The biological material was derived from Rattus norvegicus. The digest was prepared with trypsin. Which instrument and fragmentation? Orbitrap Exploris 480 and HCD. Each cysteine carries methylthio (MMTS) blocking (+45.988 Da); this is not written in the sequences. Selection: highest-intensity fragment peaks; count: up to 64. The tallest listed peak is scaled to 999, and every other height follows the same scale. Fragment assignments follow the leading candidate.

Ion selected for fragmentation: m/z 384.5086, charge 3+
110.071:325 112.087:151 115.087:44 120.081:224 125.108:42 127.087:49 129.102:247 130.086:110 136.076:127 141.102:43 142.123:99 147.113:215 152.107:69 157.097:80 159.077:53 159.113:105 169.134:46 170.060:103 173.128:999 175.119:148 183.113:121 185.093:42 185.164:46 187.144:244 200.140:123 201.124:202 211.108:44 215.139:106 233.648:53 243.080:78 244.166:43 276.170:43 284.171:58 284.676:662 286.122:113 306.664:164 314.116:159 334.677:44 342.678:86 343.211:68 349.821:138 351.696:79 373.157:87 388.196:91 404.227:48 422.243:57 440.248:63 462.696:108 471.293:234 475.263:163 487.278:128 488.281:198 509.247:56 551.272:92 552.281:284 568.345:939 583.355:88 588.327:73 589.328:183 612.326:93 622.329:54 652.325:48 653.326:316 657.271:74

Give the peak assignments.
175.119 [y1 +R], 276.170 [y2 +T], 404.227 [y3 +Q], 475.263 [y4 +A], 612.326 [y5 +H], 306.664 [y5^2+], 388.196 [y6^2+ +Y], 462.696 [y7^2+ +C], 211.108 [b2-17], 200.140 [a2], 110.071 [imm. H], 112.087 [imm. R-17], 136.076 [imm. Y]

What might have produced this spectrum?
NLCYHAQTR (confidence 0.99)

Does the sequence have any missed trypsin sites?
It has none.

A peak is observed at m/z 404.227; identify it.
m/z 404.227 is identified as y3, representing the last 3 residues (QTR), charge 1+.

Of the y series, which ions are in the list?
y1, y2, y3, y4, y5, y6 and y7.